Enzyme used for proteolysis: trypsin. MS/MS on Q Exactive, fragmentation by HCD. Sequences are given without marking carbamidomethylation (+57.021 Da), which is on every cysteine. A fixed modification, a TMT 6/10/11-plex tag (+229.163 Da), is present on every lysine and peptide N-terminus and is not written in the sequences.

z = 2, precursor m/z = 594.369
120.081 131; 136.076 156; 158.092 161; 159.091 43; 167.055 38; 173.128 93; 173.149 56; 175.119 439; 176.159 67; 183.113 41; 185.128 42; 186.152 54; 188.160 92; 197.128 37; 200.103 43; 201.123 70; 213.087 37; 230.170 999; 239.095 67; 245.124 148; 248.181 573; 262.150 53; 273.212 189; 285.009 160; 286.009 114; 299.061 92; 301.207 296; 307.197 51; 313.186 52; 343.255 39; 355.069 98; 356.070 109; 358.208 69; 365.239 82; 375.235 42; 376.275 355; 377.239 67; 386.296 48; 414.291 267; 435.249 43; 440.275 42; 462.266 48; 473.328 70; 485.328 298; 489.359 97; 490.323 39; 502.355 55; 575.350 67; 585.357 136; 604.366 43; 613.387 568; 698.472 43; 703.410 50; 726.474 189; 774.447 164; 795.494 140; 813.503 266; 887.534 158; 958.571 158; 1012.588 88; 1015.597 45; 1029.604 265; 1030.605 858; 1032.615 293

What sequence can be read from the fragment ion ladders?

Neutral mass 1186.723 Da (precursor m/z 594.369, 2+).

The y series goes from the C-terminus, and its starting value is water plus a proton (19.018):
y1 175.119: +156.101 = R
y2 262.150: +87.031 = S
y3 375.235: +113.085 = L/I
y4 462.266: +87.031 = S
y5 575.350: +113.084 = L/I
y6 703.410: +128.060 = Q
y7 774.447: +71.037 = A
y8 887.534: +113.087 = L/I
MH+ minus the last y ion: 300.20 = A with the terminal +229.16

We read the b series from the N-terminus, starting from a proton (1.007):
b1 301.207: +300.200 = A with the terminal +229.16
b2 414.291: +113.084 = L/I
b3 485.328: +71.037 = A
b4 613.387: +128.059 = Q
b5 726.474: +113.087 = L/I
b6 813.503: +87.029 = S
From the final b ion to the whole peptide (MH+ minus water): 356.22 = a gap, not read here

Answer: the peptide is ALAQLSLSR, with calculated mass 1186.724 Da. The ladders do not distinguish L from I.

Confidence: 99%
Ions assigned:
230.170 → cleaved tag
613.387 → b4
175.119 → y1
485.328 → b3
301.207 → b1
414.291 → b2
813.503 → b6
273.212 → a1
726.474 → b5
774.447 → y7
158.092 → y1-NH3
887.534 → y8
245.124 → y2-NH3
795.494 → b6-H2O
358.208 → y3-NH3
575.350 → y5
262.150 → y2
313.186 → internal-LAQ
703.410 → y6
386.296 → a2
462.266 → y4
698.472 → a5
375.235 → y3